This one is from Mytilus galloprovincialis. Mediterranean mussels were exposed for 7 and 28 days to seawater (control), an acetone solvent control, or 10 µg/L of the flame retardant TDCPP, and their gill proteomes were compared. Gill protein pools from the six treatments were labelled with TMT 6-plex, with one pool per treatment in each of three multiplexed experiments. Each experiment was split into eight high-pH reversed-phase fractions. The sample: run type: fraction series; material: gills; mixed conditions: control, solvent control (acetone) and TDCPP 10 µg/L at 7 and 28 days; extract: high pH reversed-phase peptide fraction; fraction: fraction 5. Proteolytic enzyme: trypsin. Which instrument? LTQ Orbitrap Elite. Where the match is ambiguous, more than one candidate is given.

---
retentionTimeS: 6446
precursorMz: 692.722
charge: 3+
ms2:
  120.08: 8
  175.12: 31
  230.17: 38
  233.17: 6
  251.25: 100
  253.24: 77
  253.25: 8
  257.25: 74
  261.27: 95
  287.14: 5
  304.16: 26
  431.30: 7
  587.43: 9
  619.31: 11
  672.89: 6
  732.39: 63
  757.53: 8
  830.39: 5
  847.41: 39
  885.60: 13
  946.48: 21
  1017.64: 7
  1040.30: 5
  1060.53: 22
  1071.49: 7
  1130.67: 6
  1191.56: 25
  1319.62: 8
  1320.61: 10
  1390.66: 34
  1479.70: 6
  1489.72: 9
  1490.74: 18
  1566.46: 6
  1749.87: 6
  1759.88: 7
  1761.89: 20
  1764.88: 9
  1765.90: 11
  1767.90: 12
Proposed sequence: [+229.1629]-K[+229.1629]VAQMNVDLSVEER (confidence 99%)
Elemental formula: C83[13C]8H156N22[15N]2O28S
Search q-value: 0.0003
From protein: 14-3-3 protein epsilon (MGAL_10B038779, A0A8B6GKK5)
Organism: Mytilus galloprovincialis
Neutral mass: 2075.144 Da
Stretches of unproven order: S10-E12
Fragment annotation:
175.12 → y1 +R
304.16 → y2 +E
619.31 → y5 +SVE
732.39 → y6 +L
847.41 → y7 +D
946.48 → y8 +V
1060.53 → y9 +N
1191.56 → y10 +M
1319.62 → y11 +Q
1390.66 → y12 +A
1489.72 → y13 +V
587.43 → b1 +[+229.1629]-K[+229.1629]
757.53 → b3 +VA
885.60 → b4 +Q
1130.67 → b6 +MN
672.89 → b8^2 +VD
287.14 → y2-NH3
830.39 → y7-NH3
230.17 → whole tag
1320.61 → y11 iso1